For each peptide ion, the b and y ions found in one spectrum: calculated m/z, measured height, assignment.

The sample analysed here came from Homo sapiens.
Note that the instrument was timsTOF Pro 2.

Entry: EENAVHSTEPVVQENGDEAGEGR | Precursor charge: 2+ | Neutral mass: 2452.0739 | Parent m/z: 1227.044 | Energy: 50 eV
mz	abundance	Annotation
444.173	0.69	b4
489.242	0.91	y5
543.241	0.87	b5
618.284	1.00	y6
680.300	0.47	b6
767.332	0.65	b7
790.333	0.87	y8
904.375	0.58	y9
997.422	0.44	b9
1033.418	0.47	y10
1161.477	0.77	y11
1456.666	0.08	y14

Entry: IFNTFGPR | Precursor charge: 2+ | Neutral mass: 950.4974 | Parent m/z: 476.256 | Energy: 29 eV
mz	abundance	Annotation
329.193	0.18	y3
476.250	0.56	b4
476.262	0.37	y4
577.309	0.47	y5
691.352	1.00	y6
838.421	0.60	y7

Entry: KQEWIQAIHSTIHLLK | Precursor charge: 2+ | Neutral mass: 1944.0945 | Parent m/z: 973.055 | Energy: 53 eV
mz	abundance	Annotation
373.281	0.91	y3
510.340	0.86	y4
572.283	1.00	b4
685.367	0.91	b5
724.472	0.80	y6
948.562	0.09	y8